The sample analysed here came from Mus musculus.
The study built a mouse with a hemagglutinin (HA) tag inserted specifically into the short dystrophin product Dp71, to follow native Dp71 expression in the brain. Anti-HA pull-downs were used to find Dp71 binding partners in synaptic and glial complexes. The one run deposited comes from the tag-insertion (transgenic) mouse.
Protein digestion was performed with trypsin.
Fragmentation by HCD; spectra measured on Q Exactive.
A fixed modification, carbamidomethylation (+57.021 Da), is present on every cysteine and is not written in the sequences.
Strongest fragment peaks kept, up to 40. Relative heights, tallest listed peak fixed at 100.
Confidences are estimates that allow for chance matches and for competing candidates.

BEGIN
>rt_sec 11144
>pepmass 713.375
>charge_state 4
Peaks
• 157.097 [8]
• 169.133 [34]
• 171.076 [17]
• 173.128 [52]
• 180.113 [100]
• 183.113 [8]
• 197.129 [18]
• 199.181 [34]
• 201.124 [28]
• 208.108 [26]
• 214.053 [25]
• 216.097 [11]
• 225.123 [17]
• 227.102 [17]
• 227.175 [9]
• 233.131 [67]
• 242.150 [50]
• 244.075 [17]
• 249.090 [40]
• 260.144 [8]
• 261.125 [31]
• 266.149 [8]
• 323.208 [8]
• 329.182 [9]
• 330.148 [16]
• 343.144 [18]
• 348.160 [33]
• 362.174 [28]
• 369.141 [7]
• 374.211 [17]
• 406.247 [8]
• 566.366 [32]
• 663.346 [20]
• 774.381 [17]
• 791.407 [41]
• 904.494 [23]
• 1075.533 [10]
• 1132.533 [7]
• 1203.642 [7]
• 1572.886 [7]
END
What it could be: {"VTM[+15.9949]ILQSPSFREELEGLIQEQMKK": "fairly high"}
Modifications: oxidation on M3 | Chemical formula: C124H208N32O40S2 | Cleavages seen: 7 of 23 | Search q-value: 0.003 | Organism: Mus musculus | Observed mass: 2849.471 Da | Order not shown by the fragments: V1-T2, I4-L14, E15-L17, E20-Q21, M22-K24
Matched peaks:
ion	m/z
y3 +MKK	406.247
y5 +EQ	663.346
y6 +Q	791.407
y7 +I	904.494
y10 +EGL	1203.642
b2 +VT	201.124
b3 +M[+15.9949]	348.160
y6-NH3	774.381
b2-H2O	183.113
b3-H2O	330.148
a2	173.128
internal LQS	329.182
internal TM[+15.9949]I	362.174
internal M[+15.9949]IL	374.211